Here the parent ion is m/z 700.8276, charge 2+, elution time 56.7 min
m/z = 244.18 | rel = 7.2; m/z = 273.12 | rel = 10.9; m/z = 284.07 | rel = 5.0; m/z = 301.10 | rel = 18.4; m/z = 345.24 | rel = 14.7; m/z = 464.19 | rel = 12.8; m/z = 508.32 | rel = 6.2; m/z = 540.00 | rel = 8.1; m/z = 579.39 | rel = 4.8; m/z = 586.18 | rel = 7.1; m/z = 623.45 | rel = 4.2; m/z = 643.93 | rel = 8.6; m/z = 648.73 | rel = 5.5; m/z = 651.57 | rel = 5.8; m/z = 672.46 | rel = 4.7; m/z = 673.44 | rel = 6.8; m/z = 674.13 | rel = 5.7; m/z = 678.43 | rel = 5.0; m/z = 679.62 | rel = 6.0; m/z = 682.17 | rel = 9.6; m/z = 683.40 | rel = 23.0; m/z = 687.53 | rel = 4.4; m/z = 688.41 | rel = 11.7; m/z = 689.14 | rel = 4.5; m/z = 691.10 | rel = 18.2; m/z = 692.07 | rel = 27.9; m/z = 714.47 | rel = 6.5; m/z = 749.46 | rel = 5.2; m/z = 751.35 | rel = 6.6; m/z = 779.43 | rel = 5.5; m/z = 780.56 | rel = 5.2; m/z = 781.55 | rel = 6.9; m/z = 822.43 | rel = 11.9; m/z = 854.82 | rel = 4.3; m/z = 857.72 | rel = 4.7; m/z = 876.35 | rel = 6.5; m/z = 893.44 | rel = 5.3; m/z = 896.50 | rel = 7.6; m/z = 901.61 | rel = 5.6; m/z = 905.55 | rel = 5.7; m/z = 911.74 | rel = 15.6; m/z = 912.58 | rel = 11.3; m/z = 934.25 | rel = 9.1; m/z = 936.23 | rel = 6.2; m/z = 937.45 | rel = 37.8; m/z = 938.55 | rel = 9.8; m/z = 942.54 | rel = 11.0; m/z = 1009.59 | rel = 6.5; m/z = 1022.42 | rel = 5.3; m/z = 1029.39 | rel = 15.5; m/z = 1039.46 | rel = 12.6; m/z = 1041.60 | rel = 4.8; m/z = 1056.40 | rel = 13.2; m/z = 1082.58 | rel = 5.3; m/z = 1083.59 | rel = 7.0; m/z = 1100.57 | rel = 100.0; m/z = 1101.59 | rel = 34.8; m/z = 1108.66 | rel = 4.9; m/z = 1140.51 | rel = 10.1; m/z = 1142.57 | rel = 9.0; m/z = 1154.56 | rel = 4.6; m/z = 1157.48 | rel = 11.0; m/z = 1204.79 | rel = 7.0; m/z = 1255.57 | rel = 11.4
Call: NWYDSNLYTPK 99%
Error: -0.1 ppm
Share of listed intensity explained: 54%
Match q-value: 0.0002
From protein: DNA replication protein DnaD/DnaB (dnaD, Q181Q4)
Taxon: Clostridioides difficile
Precursor neutral mass: 1399.641 Da
Matched peaks: 244.18 [y2] | 345.24 [y3] | 508.32 [y4] | 822.43 [y7] | 937.45 [y8] | 1100.57 [y9] | 643.93 [y10(2+)] | 301.10 [b2] | 464.19 [b3] | 893.44 [b7] | 1056.40 [b8] | 1157.48 [b9] | 1082.58 [y9-18] | 1083.59 [y9-17] | 284.07 [b2-17] | 876.35 [b7-17] | 1039.46 [b8-17] | 1140.51 [b9-17] | 273.12 [a2] | 692.07 [parent-18(2+)] | 938.55 [y8 iso1] | 1101.59 [y9 iso1]

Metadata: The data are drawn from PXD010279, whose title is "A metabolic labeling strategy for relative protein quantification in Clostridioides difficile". Species: Clostridioides difficile 630. Sample conditions: strain: 630Δerm; material: cells; extract: cytosolic protein fraction; medium: brain heart infusion (BHI) complex medium; time: late exponential phase; internal standard: 15N-labelled cells grown on 15N-CDCM. Cleavage enzyme: trypsin. Instrument: LTQ Orbitrap Velos (fragmentation by CID). Fragment m/z values are accurate only to about 0.5.